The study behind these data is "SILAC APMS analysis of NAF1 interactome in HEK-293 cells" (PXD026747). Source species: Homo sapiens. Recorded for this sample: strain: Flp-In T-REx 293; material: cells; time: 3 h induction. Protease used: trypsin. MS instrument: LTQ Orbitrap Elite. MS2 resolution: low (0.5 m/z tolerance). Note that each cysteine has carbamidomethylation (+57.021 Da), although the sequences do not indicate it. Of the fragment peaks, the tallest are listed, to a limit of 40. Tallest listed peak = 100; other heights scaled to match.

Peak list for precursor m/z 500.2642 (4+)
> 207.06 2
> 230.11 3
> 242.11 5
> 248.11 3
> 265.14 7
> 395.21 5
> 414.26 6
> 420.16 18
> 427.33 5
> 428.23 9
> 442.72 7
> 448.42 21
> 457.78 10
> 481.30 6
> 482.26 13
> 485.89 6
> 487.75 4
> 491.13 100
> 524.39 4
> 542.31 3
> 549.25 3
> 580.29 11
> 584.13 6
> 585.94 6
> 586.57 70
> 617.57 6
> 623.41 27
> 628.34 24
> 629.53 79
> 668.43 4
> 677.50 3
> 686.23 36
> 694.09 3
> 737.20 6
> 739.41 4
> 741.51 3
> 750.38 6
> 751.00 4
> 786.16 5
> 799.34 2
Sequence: LQFHNVK(+4)PECLEAYNK(+4) 0.99
Modifications: a SILAC label on K7 and a SILAC label on K16
Precursor mass error: -0.2 ppm
Matched intensity: 53%
Backbone bonds with an ion: 8 of 15
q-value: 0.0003
Protein: Protein NipSnap homolog 2 (NIPSNAP2, O75323)
Taxon: Homo sapiens
Neutral mass: 1997.028 Da
Residues whose order the peaks leave open: L1-Q2, F3-V6, K7-E9, N15-K16
Interpreted peaks:
> 207.06 2 <n/a>
> 230.11 3 <n/a>
> 242.11 5 <b2>
> 248.11 3 <y2-NH3>
> 265.14 7 <y2>
> 395.21 5 <n/a>
> 414.26 6 <n/a>
> 420.16 18 <b10^3>
> 427.33 5 <n/a>
> 428.23 9 <y3>
> 442.72 7 <n/a>
> 448.42 21 <n/a>
> 457.78 10 <b11^3>
> 481.30 6 <y4-H2O>
> 482.26 13 <y4-NH3>
> 485.89 6 <n/a>
> 487.75 4 <n/a>
> 491.13 100 <n/a>
> 524.39 4 <n/a>
> 542.31 3 <n/a>
> 549.25 3 <b9^2>
> 580.29 11 <n/a>
> 584.13 6 <n/a>
> 585.94 6 <n/a>
> 586.57 70 <y14^3>
> 617.57 6 <n/a>
> 623.41 27 <n/a>
> 628.34 24 <y5>
> 629.53 79 <b10^2>
> 668.43 4 <n/a>
> 677.50 3 <n/a>
> 686.23 36 <b11^2>
> 694.09 3 <n/a>
> 737.20 6 <n/a>
> 739.41 4 <b6>
> 741.51 3 <n/a>
> 750.38 6 <b12^2>
> 751.00 4 <n/a>
> 786.16 5 <n/a>
> 799.34 2 <n/a>